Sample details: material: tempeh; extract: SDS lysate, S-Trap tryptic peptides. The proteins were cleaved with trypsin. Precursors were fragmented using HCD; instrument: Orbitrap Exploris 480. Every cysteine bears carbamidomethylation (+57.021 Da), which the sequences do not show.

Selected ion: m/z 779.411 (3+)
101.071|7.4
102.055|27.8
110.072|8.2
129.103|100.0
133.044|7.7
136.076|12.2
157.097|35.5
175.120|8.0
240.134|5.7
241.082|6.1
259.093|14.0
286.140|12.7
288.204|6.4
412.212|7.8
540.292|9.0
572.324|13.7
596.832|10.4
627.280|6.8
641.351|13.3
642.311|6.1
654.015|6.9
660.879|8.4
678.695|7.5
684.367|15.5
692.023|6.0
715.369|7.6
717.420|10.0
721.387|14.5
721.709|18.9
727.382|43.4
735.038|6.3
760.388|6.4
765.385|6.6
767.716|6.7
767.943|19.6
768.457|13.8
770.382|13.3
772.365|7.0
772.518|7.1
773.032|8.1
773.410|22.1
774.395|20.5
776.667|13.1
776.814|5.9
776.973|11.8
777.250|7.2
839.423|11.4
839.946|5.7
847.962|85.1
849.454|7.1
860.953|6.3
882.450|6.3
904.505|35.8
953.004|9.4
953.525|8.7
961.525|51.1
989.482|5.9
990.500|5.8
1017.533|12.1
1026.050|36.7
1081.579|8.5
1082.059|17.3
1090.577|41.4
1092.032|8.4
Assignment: GVEENICTLKLHENIARPSR
Match probability: 0.99
Modifications: only the fixed ones | Backbone bonds with an ion: 11 of 19 | Order taken from the database: G1-V2, H12-S19
Peak labels: immonium E = 102.06; immonium H = 110.07; a2 = 129.10; immonium C(cam) = 133.04; b2 = 157.10; y1 = 175.12; int EE-H2O = 241.08; int EE = 259.09; b3 = 286.14; y9 2+ = 540.29; y10 2+ = 596.83; b6 = 642.31; y11 2+ = 660.88; y17 3+ = 684.37; y12 2+ = 717.42; y18 3+ = 727.38; y13 2+ = 767.94; parent-H2O 3+ = 773.41; y14 2+ = 847.96; y15 2+ = 904.51; y16-NH3 2+ = 953.00; y16 2+ = 961.53; y17-NH3 2+ = 1017.53; y17 2+ = 1026.05; y18-NH3 2+ = 1082.06; y18 2+ = 1090.58